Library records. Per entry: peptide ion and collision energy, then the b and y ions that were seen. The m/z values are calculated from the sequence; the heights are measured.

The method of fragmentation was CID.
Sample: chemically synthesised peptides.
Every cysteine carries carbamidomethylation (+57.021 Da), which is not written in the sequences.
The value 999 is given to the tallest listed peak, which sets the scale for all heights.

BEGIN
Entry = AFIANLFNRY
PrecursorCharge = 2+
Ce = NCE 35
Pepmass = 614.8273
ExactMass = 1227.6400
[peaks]
182.081	141 y1
219.113	141 b2
332.197	211 b3
338.182	70 y2
356.692	141 y5²⁺
403.234	310 b4
413.714	113 y6²⁺
449.233	155 y7²⁺
452.225	647 y3
505.775	56 y8²⁺
517.277	239 b5
524.290	718 b9²⁺
579.309	211 y9²⁺
599.294	999 y4
712.378	183 y5
826.421	352 y6
891.472	56 b8
897.458	352 y7
1010.542	239 y8
1047.573	56 b9
END

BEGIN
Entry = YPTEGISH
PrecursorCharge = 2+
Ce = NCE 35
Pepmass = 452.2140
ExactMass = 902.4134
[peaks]
156.077	90 y1
243.109	90 y2
261.123	250 b2
271.632	20 y5²⁺
322.156	90 y6²⁺
356.193	300 y3
362.171	90 b3
370.682	999 y7²⁺
413.214	230 y4
491.214	60 b4
542.257	120 y5
643.305	519 y6
661.319	40 b6
740.357	140 y7
748.351	60 b7
END

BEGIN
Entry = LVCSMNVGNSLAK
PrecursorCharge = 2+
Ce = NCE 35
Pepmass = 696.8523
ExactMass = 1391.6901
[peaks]
213.160	26 b2
218.150	13 y2
331.234	26 y3
373.190	130 b3
418.266	78 y4
460.222	52 b4
467.245	13 y9²⁺
510.761	39 y10²⁺
532.309	117 y5
589.330	532 y6
590.776	999 y11²⁺
591.263	156 b5
640.310	195 y12²⁺
688.399	636 y7
705.306	39 b6
802.442	337 y8
804.374	208 b7
861.396	39 b8
933.482	130 y9
975.439	26 b9
1020.514	415 y10
1062.471	26 b10
1175.555	39 b11
1180.545	260 y11
1246.592	91 b12
END

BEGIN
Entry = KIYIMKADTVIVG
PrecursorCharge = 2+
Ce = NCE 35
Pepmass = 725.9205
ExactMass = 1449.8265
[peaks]
242.186	10 b2
288.192	20 y3
387.260	20 y4
405.250	30 b3
424.757	20 b7²⁺
482.270	20 b8²⁺
488.308	20 y5
518.334	80 b4
523.799	20 y10²⁺
532.794	30 b9²⁺
582.328	130 b10²⁺
603.335	40 y6
605.331	10 y11²⁺
638.870	739 b11²⁺
649.374	170 b5
661.873	50 y12²⁺
674.372	150 y7
688.405	999 b12²⁺
777.469	30 b6
802.467	20 y8
848.506	40 b7
933.507	30 y9
963.533	60 b8
1046.591	20 y10
1064.581	20 b9
1163.649	110 b10
1209.655	40 y11
1276.733	40 b11
1322.739	30 y12
END

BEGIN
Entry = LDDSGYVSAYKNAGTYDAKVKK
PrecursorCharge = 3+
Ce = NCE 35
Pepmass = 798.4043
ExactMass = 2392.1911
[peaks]
344.145	50 b3
374.276	10 y3
431.177	30 b4
476.777	20 y8²⁺
488.199	20 b5
502.371	10 y4
505.287	20 y9²⁺
540.806	20 y10²⁺
573.408	90 y5
597.828	30 y11²⁺
651.262	80 b6
661.875	60 y12²⁺
688.435	50 y6
692.823	40 b13²⁺
743.407	100 y13²⁺
750.330	100 b7
771.857	40 b15²⁺
778.925	100 y14²⁺
822.441	450 y15²⁺
837.362	20 b8
851.499	60 y7
853.389	20 b16²⁺
871.975	509 y16²⁺
908.400	10 b9
910.902	20 b17²⁺
946.421	20 b18²⁺
952.546	60 y8
953.507	290 y17²⁺
982.018	430 y18²⁺
1009.568	110 y9
1010.468	110 b19²⁺
1025.534	500 y19²⁺
1060.003	70 b20²⁺
1071.463	40 b10
1080.605	20 y10
1083.047	999 y20²⁺
1124.050	280 b21²⁺
1194.648	30 y11
1384.638	10 b13
END

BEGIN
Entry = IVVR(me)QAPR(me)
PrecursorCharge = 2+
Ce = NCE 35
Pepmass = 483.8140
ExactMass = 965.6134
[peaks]
189.135	220 y1
213.160	450 b2
286.187	220 y2
305.705	20 b5²⁺
312.228	110 b3
328.204	40 y5²⁺
341.224	60 b6²⁺
357.224	290 y3
377.738	120 y6²⁺
389.750	40 b7²⁺
427.272	100 y7²⁺
485.283	20 y4
610.404	150 b5
681.441	999 b6
754.468	10 y6
778.493	300 b7
END

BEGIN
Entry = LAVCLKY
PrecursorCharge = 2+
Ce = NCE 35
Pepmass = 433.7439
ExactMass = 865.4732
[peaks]
182.081	539 y1
185.128	390 b2
284.197	90 b3
310.176	60 y2
341.683	400 y5²⁺
343.207	210 b6²⁺
377.202	20 y6²⁺
423.260	80 y3
444.228	50 b4
557.312	280 b5
583.291	360 y4
682.359	999 y5
685.407	759 b6
753.396	160 y6
END

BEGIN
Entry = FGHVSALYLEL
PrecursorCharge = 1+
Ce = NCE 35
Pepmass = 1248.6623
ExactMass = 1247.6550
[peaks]
441.224	20 b4
528.257	20 b5
599.294	50 b6
712.378	190 b7
875.441	500 b8
988.525	869 b9
1044.572	80 y9
1117.568	999 b10
END

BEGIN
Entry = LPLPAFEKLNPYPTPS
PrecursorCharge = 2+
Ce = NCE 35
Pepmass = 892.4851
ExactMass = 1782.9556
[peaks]
324.228	140 b3
401.203	330 y4
492.318	30 b5
564.266	70 y5
573.295	30 y10²⁺
639.386	80 b6
646.830	20 y11²⁺
661.319	380 y6
692.387	80 b12²⁺
730.875	999 y13²⁺
740.914	100 b13²⁺
768.429	110 b7
775.362	150 y7
787.417	440 y14²⁺
791.437	509 b14²⁺
835.943	230 y15²⁺
839.964	70 b15²⁺
896.524	10 b8
1009.608	150 b9
1016.541	170 y9
1123.651	460 b10
1145.584	190 y10
1220.704	50 b11
1292.652	160 y11
1363.689	60 y12
1383.767	839 b12
1460.742	839 y13
1573.826	100 y14
1581.868	100 b14
END

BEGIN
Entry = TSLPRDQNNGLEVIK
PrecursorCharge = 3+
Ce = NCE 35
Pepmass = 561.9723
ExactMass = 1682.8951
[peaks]
189.087	20 b2
302.171	20 b3
488.308	10 y4
507.783	10 y9²⁺
513.752	30 b9²⁺
601.392	10 y5
643.347	10 y11²⁺
658.413	40 y6
691.873	999 y12²⁺
712.860	10 b13²⁺
748.415	430 y13²⁺
769.402	10 b14²⁺
772.456	20 y7
791.931	70 y14²⁺
END